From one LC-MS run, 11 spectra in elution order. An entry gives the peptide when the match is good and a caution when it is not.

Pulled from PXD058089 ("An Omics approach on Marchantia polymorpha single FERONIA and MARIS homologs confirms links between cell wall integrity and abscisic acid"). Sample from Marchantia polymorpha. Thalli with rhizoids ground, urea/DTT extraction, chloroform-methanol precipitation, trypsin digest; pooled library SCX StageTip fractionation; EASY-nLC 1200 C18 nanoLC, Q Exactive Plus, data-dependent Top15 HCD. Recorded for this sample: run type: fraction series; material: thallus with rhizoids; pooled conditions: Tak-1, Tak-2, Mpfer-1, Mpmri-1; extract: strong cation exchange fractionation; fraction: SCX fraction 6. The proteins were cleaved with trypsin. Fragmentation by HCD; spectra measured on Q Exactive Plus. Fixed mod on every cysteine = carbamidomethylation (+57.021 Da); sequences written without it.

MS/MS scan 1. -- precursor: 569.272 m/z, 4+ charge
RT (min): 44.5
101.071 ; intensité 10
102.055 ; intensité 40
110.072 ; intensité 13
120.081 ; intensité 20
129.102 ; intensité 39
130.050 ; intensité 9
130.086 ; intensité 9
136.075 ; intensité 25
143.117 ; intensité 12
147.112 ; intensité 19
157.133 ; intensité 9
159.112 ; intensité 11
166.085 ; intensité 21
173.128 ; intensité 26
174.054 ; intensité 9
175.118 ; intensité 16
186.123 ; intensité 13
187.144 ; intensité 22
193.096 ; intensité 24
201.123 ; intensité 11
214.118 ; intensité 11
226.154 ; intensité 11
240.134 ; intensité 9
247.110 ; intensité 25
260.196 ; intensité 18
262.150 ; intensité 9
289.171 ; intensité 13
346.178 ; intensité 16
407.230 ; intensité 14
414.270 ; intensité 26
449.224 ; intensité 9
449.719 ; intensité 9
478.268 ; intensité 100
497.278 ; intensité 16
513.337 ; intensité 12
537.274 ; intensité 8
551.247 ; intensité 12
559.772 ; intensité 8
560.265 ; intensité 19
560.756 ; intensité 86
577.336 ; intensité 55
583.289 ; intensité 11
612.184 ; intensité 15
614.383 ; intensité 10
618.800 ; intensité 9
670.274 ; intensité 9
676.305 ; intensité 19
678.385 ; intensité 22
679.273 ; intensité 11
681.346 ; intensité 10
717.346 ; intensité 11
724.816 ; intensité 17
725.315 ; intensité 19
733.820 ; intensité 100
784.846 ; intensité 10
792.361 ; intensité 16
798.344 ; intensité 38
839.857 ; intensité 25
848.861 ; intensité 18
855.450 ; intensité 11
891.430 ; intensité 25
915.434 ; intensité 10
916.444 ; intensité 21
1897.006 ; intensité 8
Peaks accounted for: 733.820 = b14²⁺ | 478.268 = y4 | 577.336 = y5 | 102.055 = imm. E | 129.102 = y1-H2O | 798.344 = b15²⁺ | 173.128 = int. TV-CO | 414.270 = y4-CH4SO | 839.857 = b16-H2O²⁺ | 678.385 = y6 | 676.305 = b13²⁺ | 147.112 = y1 | 725.315 = b14-NH3²⁺ | 260.196 = y2 | 848.861 = b16²⁺ | 724.816 = b14-H2O²⁺ | 407.230 = y3 | 110.072 = imm. H | 289.171 = y5²⁺ | 513.337 = y5-CH4SO | 855.450 = b9 | 226.154 = b2 | 201.123 = int. TV | 614.383 = y6-CH4SO | 130.086 = y1-NH3 | 618.800 = b12²⁺ | 240.134 = int. PAA
Potential peptides:
1) KPAASDTAIHEDDDETVAM[Oxidation]IK with an M+1 precursor, probability 99%
Calculated monoisotopic mass: 2272.0529 Da
Share of listed intensity explained: 55%
Protein's organism: Marchantia polymorpha
Order not fixed by the main ion series: K1-P2, A3-I9, H10-D12

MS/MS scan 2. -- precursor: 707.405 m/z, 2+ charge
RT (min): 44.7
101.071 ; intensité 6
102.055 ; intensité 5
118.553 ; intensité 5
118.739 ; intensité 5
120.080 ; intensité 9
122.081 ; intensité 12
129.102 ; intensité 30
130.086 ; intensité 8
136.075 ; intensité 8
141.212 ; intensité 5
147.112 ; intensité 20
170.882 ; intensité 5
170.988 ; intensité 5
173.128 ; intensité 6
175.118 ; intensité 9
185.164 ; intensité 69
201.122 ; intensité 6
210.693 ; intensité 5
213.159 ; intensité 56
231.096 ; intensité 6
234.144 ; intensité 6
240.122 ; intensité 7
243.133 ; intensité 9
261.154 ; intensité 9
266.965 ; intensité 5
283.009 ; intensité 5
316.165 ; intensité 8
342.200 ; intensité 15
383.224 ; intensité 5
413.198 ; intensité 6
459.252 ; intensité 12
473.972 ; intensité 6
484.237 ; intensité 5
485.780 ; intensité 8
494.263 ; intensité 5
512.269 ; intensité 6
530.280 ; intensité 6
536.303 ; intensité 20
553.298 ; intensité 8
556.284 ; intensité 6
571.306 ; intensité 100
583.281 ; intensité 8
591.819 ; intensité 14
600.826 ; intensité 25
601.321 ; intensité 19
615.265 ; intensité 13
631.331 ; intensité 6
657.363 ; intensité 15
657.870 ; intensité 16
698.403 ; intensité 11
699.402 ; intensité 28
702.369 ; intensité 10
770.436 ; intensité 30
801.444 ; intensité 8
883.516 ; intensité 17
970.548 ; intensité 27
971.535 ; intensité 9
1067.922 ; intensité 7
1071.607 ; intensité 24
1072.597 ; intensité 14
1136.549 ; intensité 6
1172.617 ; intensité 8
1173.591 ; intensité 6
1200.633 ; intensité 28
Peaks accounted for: 571.306 = y5 | 185.164 = a2 | 213.159 = b2 | 770.436 = y7 | 129.102 = y1-H2O | 1200.633 = y11 | 699.402 = y6 | 970.548 = y9 | 600.826 = y11²⁺ | 1071.607 = y10 | 147.112 = y1 | 536.303 = y10²⁺ | 883.516 = y8 | 657.870 = y12²⁺ isotope | 342.200 = b3 | 657.363 = y12²⁺ | 591.819 = y11-H2O²⁺ | 243.133 = int. LE | 130.086 = y1-NH3 | 553.298 = y5-H2O | 485.780 = y9²⁺ | 512.269 = b5-H2O | 201.122 = int. SL | 173.128 = int. SL-CO | 530.280 = b5 | 231.096 = int. ET | 102.055 = imm. E
Potential peptides:
1) VLETSLAKPPTEK with an M+1 precursor, probability 99%
Calculated monoisotopic mass: 1411.7922 Da
Share of listed intensity explained: 68%
Order not fixed by the main ion series: P9-E12

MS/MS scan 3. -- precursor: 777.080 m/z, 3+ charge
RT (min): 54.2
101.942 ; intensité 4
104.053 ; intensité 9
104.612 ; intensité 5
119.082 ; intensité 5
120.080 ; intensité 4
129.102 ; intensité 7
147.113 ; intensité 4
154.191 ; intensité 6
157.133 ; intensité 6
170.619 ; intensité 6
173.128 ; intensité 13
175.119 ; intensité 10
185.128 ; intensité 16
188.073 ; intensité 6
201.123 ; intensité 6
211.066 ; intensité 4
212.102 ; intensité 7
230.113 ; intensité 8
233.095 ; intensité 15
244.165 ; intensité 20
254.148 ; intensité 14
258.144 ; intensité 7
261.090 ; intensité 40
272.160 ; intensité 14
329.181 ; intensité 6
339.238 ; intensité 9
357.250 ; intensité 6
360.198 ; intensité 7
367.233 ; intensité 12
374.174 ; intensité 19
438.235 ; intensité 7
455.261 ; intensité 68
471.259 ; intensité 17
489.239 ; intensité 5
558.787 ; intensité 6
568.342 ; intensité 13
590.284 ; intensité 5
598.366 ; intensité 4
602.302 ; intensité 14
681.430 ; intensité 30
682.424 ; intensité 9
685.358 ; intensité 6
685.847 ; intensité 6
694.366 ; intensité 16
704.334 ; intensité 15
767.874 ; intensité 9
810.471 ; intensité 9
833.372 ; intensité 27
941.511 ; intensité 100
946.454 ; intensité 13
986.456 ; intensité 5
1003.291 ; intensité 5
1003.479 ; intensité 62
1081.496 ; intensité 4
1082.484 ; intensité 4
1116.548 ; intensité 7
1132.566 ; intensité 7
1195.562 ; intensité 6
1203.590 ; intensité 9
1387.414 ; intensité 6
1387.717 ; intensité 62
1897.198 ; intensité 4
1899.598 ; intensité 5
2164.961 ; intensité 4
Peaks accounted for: none
Potential peptides: unassigned

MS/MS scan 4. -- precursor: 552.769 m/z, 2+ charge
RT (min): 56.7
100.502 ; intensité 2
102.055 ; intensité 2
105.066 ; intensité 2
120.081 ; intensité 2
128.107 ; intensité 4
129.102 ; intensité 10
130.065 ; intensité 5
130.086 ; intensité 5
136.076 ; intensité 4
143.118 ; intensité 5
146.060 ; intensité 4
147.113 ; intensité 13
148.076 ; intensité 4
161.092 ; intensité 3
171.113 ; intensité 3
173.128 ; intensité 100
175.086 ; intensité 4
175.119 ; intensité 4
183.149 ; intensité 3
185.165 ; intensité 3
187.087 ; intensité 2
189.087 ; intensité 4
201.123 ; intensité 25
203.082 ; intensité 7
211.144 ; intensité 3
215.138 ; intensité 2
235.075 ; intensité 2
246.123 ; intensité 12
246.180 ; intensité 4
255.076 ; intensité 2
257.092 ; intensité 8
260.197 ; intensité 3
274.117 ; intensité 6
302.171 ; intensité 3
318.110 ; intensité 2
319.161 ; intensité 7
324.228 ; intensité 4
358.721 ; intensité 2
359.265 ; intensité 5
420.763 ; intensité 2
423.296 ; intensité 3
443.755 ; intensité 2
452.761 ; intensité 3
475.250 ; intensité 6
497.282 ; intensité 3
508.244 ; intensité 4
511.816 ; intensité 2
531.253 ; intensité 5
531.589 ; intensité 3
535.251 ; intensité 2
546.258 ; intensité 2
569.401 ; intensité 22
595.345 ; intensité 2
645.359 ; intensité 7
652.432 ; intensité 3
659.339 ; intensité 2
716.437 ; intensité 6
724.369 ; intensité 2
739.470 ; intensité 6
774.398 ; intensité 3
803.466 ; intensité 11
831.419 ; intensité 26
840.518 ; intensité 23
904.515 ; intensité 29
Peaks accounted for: 831.419 = y9 | 147.113 = y1 | 246.123 = a2 | 129.102 = y1-H2O | 645.359 = y7 | 319.161 = y3 | 274.117 = b2 | 475.250 = y5 | 130.086 = y1-NH3 | 508.244 = y10-H2O²⁺ | 774.398 = y8 | 102.055 = imm. E
Potential peptides:
1) AW[Oxidation]GEGLGVGDK, probability 75%

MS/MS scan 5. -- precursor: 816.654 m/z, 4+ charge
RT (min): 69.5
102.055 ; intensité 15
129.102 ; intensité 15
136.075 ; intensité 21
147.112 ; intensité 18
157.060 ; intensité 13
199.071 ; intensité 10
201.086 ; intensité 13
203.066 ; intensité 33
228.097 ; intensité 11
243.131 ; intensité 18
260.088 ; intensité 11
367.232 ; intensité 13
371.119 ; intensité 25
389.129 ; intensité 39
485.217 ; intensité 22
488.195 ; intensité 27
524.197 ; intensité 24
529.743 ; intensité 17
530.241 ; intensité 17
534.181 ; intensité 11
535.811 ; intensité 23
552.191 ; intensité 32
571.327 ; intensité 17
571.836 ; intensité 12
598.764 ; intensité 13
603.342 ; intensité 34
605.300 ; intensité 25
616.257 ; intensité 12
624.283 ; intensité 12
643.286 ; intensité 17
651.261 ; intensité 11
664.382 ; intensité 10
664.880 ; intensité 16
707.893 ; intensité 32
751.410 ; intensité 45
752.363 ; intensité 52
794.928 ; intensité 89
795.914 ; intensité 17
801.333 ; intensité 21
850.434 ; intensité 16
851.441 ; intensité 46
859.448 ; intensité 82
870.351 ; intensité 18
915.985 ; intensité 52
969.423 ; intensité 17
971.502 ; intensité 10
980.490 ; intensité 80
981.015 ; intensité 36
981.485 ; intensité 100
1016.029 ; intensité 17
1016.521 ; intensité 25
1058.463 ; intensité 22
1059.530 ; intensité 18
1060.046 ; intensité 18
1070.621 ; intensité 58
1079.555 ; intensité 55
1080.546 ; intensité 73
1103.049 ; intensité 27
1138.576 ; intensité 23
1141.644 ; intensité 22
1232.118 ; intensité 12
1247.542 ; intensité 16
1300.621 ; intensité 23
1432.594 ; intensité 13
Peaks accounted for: 794.928 = y16²⁺ | 859.448 = y17²⁺ | 1070.621 = y10 | 915.985 = y18²⁺ | 751.410 = y15²⁺ | 389.129 = b4 | 603.342 = y6 | 707.893 = y14²⁺ | 488.195 = b5 | 1103.049 = y22²⁺ | 371.119 = b4-H2O | 1138.576 = y23²⁺ | 535.811 = y10²⁺ | 1058.463 = b11 | 1141.644 = y11 | 801.333 = b8 | 1059.530 = y21²⁺ | 147.112 = y1 | 870.351 = b9-H2O | 243.131 = int. EL | 571.327 = y11²⁺ | 969.423 = b10-H2O | 1016.029 = y20²⁺ | 850.434 = y17-H2O²⁺ | 664.880 = y13²⁺ isotope | 102.055 = imm. E | 129.102 = y1-H2O | 1432.594 = b15 | 201.086 = int. AE | 616.257 = b6 | 260.088 = b3 | 664.382 = y13²⁺ | 971.502 = y19-H2O²⁺
Potential peptides:
1) DGSEVQNASVASSAELESSSSVAPELKPSGSKK with an M+1 precursor, probability 99%
Calculated monoisotopic mass: 3261.5848 Da
Share of listed intensity explained: 50%
Order not fixed by the main ion series: D1-S3, N7-A8, S9-V10, A14-E15, S21-V22, P24-K27, P28-K32

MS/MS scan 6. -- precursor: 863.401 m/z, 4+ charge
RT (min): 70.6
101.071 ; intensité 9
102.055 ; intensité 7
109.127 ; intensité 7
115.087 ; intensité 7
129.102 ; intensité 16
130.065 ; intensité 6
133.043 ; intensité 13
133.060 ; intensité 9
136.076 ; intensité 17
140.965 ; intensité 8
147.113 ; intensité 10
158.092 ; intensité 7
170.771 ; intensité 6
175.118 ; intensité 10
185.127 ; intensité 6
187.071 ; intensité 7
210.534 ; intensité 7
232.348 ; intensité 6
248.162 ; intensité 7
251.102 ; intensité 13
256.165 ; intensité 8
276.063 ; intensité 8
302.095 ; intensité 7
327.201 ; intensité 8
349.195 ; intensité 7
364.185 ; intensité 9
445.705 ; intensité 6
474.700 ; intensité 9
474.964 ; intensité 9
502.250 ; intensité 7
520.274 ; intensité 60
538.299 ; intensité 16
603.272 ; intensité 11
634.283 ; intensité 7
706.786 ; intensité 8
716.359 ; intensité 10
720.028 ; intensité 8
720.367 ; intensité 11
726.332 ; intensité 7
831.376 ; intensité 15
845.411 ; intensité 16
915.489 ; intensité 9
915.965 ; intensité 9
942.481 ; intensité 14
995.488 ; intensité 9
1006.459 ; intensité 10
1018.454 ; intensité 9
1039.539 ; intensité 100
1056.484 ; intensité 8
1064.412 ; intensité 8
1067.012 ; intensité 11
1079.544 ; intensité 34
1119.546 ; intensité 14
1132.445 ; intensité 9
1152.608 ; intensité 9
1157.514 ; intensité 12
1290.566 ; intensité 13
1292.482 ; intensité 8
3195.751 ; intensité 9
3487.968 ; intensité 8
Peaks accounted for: 1039.539 = y9 | 520.274 = y9²⁺ | 1079.544 = y19²⁺ | 136.076 = imm. Y | 538.299 = int. PPQSK | 129.102 = y1-H2O | 831.376 = b8 | 942.481 = y8 | 251.102 = int. SY | 133.043 = imm. C(cam) | 720.367 = y19³⁺ isotope | 603.272 = b6 | 716.359 = b7 | 147.113 = y1 | 364.185 = int. LSY | 1152.608 = y10 | 101.071 = imm. Q | 995.488 = y17²⁺ | 915.489 = y16²⁺ | 1292.482 = b12 | 720.028 = y19³⁺ | 276.063 = int. DC | 302.095 = int. DGE | 187.071 = int. GE | 102.055 = imm. E | 502.250 = y4
Potential peptides:
1) GSTKNDLDGEDCPACSQLSYVIPPQSKPEEK with an M+1 precursor, probability 90%
Calculated monoisotopic mass: 3448.5763 Da
Share of listed intensity explained: 60%
Protein's organism: Marchantia polymorpha
Order not fixed by the main ion series: G1-D6, G9-C12, P13-A14, S16-V21, P24-K27, P28-E30

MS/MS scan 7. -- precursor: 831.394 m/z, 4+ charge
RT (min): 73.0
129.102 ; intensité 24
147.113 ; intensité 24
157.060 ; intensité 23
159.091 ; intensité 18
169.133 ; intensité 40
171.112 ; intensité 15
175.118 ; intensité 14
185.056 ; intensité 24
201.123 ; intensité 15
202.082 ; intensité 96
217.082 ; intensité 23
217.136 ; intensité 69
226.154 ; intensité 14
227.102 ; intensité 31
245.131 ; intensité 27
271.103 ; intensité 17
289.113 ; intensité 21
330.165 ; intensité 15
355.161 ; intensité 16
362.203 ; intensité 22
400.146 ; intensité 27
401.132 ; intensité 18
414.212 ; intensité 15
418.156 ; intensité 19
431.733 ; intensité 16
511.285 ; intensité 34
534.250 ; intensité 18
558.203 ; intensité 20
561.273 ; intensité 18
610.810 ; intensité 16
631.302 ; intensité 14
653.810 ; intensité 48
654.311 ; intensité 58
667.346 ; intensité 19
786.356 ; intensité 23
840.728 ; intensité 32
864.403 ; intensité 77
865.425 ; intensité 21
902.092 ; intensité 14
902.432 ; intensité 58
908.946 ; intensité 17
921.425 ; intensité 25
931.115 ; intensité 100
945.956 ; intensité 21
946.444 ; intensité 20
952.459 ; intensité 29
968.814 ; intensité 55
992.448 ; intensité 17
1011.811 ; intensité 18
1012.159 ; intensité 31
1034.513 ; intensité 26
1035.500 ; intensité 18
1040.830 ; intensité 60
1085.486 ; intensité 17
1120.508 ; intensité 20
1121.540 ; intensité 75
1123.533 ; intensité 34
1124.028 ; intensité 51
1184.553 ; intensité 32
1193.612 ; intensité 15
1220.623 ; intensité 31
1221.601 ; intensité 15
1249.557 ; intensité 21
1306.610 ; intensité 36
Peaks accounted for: 931.115 = y27³⁺ | 202.082 = b2 | 864.403 = y25³⁺ | 1121.540 = y11 | 1040.830 = y30³⁺ | 902.432 = y26³⁺ isotope | 968.814 = y28³⁺ | 840.728 = y24³⁺ | 227.102 = int. PE | 1220.623 = y12 | 400.146 = b4-H2O | 1034.513 = y10 | 147.113 = y1 | 129.102 = y1-H2O | 185.056 = b2-NH3 | 217.082 = int. SE | 362.203 = y3 | 945.956 = y18²⁺ | 289.113 = b3 | 558.203 = int. PESED | 418.156 = b4 | 667.346 = y13²⁺ | 401.132 = b4-NH3 | 1011.811 = y29³⁺ | 534.250 = y5 | 561.273 = y11²⁺ | 271.103 = b3-H2O | 431.733 = y8²⁺ | 610.810 = y12²⁺ | 201.123 = int. LS | 330.165 = int. SEL | 902.092 = y26³⁺
Potential peptides:
1) SNSELSLAADRAESPESEDLVSGDSLKGDSQK with an M+1 precursor, probability 99%
Calculated monoisotopic mass: 3320.5492 Da
Share of listed intensity explained: 55%
Order not fixed by the main ion series: S1-N2, A9-S14, P15-D19, G23-D24, S25-K27, G28-D29, S30-Q31

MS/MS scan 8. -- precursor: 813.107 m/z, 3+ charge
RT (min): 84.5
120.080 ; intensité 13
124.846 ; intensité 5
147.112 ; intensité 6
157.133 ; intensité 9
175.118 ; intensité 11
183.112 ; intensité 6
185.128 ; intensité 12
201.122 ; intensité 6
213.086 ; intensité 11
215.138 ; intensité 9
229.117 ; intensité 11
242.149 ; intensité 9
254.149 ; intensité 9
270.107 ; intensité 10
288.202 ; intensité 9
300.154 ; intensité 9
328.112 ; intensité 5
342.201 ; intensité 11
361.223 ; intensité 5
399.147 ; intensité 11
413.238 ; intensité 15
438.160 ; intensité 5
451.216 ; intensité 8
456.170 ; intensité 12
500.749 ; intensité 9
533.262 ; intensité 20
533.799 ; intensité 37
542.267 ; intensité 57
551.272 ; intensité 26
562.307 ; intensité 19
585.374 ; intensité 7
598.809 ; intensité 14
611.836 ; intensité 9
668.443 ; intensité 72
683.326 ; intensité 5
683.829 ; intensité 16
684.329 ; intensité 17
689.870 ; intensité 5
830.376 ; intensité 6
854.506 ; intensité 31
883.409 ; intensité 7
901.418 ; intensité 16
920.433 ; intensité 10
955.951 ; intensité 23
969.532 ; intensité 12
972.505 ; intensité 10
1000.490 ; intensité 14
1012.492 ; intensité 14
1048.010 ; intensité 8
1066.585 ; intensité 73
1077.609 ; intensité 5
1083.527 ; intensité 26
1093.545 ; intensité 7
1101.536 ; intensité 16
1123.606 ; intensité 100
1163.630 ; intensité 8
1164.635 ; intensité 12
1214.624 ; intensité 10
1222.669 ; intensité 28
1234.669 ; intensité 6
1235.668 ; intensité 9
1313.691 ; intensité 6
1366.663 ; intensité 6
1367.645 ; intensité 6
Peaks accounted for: 1123.606 = y11 | 1066.585 = y10 | 668.443 = y6 | 542.267 = b11-H2O²⁺ | 533.799 = y10²⁺ | 854.506 = y8 | 1222.669 = y12 | 1083.527 = b11-H2O | 551.272 = b11²⁺ | 562.307 = y11²⁺ | 1101.536 = b11 | 901.418 = b9 | 598.809 = b12-H2O²⁺ | 1000.490 = b10 | 185.128 = int. AI | 969.532 = y9 | 175.118 = y1 | 213.086 = int. PD | 399.147 = int. PDGE | 1214.624 = b12 | 270.107 = int. GPD | 288.202 = y2 | 157.133 = int. AI-CO | 215.138 = int. TL | 300.154 = int. EAV | 254.149 = int. VGP | 500.749 = b10²⁺ | 611.836 = y12²⁺ | 451.216 = b9²⁺ | 883.409 = b9-H2O | 201.122 = int. SI | 183.112 = int. SI-H2O | 1313.691 = b13
Potential peptides:
1) ESIGKDAEAVTLVGPDGEPVAILR with an M+1 precursor, probability 99%
Calculated monoisotopic mass: 2435.2908 Da
Share of listed intensity explained: 70%
Protein's organism: Marchantia polymorpha
Order not fixed by the main ion series: E1-A9, G17-E18, P19-I22

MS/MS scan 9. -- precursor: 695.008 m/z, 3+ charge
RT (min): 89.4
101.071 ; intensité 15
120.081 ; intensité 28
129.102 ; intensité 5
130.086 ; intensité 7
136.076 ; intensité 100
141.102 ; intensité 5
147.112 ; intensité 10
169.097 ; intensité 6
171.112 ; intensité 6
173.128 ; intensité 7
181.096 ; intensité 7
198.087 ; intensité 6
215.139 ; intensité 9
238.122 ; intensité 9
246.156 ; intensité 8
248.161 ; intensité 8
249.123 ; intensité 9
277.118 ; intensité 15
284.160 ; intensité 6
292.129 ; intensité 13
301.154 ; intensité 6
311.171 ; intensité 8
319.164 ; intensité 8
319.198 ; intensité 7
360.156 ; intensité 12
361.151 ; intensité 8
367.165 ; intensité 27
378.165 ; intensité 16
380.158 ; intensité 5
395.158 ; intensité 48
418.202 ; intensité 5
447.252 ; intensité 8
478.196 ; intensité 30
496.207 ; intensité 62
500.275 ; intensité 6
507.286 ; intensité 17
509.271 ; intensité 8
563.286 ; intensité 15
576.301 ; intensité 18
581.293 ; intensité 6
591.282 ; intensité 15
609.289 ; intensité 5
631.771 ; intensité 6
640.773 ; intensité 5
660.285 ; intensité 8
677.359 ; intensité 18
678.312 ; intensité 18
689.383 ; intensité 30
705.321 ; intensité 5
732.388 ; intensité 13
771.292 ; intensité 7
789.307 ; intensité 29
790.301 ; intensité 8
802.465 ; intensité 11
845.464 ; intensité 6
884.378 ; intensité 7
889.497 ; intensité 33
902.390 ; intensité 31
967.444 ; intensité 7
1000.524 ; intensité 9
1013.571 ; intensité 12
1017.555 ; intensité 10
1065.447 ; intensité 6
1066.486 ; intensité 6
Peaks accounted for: 136.076 = imm. Y | 889.497 = y8 | 902.390 = b8 | 689.383 = y6 | 789.307 = b7 | 576.301 = y5 | 101.071 = imm. Q | 802.465 = y7 | 147.112 = y1 | 1017.555 = y9 | 1000.524 = y9-NH3 | 248.161 = y2 | 447.252 = y4 | 319.198 = y3 | 884.378 = b8-H2O | 771.292 = b7-H2O | 130.086 = y1-NH3 | 181.096 = b2-H2O | 171.112 = a2 | 500.275 = y9-H2O²⁺ | 1065.447 = b9 | 129.102 = y1-H2O
Potential peptides:
1) TPQMSDEIYQSLLEQATK with an M+1 precursor, probability 99%
Calculated monoisotopic mass: 2080.9987 Da
Share of listed intensity explained: 41%
Protein's organism: Marchantia polymorpha
Order not fixed by the main ion series: T1-E7

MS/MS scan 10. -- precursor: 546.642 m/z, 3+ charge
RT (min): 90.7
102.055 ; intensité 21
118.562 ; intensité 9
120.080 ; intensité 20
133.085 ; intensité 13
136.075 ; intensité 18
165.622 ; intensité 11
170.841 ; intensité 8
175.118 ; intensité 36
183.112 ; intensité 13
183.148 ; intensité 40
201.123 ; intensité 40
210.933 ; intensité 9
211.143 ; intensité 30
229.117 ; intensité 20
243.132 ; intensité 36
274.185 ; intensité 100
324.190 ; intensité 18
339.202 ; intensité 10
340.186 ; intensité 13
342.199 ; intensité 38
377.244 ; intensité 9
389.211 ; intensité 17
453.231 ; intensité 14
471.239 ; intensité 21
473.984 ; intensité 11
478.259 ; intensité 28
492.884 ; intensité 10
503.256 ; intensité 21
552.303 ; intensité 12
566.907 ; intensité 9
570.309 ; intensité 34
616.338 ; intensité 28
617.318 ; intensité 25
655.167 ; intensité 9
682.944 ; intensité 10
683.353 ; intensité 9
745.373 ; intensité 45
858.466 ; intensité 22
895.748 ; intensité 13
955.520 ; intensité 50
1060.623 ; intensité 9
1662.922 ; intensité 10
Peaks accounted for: 274.185 = y2 | 955.520 = y8 | 745.373 = y6 | 183.148 = int. IP-CO | 201.123 = a2 | 342.199 = b3 | 243.132 = int. LE | 175.118 = y1 | 570.309 = b5 | 211.143 = int. IP | 478.259 = y8²⁺ | 616.338 = y5 | 858.466 = y7 | 102.055 = a1 | 471.239 = b4 | 503.256 = y4 | 229.117 = b2 | 324.190 = b3-H2O | 389.211 = y3 | 453.231 = b4-H2O | 340.186 = int. PLQ[Deamidated] | 552.303 = b5-H2O
Potential peptides:
1) EVLEVIPLQ[Deamidated]LNDVR, probability 95%
Calculated monoisotopic mass: 1636.9036 Da
Share of listed intensity explained: 74%
Order not fixed by the main ion series: E1-V2

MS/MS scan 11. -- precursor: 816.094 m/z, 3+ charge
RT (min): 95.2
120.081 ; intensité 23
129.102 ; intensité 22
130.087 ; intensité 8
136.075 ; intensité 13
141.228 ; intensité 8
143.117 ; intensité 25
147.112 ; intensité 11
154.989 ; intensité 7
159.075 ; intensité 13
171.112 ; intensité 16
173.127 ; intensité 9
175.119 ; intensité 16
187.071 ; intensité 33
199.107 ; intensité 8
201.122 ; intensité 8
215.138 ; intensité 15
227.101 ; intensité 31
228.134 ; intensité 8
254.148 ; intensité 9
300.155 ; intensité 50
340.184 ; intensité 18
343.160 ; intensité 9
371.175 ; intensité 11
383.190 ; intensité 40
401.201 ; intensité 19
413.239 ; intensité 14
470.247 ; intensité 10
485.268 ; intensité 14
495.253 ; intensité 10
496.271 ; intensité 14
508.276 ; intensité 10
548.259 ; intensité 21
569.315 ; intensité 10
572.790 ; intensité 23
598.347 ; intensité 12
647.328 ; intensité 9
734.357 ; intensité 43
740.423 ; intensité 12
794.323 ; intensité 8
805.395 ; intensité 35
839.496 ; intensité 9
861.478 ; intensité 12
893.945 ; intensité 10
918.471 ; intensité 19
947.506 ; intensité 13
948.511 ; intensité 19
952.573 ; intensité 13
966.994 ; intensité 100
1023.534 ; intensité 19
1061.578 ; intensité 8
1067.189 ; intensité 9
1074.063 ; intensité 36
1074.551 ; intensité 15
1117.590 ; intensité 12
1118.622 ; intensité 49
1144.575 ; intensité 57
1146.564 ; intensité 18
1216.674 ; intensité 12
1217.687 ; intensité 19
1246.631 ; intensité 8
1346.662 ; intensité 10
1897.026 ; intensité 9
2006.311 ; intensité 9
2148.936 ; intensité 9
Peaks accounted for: 966.994 = y17²⁺ | 300.155 = b3 | 383.190 = b4-H2O | 1074.063 = y19²⁺ | 187.071 = b2 | 120.081 = imm. F | 129.102 = y1-H2O | 918.471 = y16²⁺ | 1023.534 = y18²⁺ | 1217.687 = y10 | 401.201 = b4 | 496.271 = b5-H2O | 136.075 = imm. Y | 952.573 = y8 | 159.075 = a2 | 740.423 = y6 | 147.112 = y1 | 839.496 = y7 | 130.087 = y1-NH3
Potential peptides:
1) DALTLPATTTDEDKLVLYGLFK and a sodium ion in place of a proton (+21.982 Da), position not fixed by the fragments, probability 40%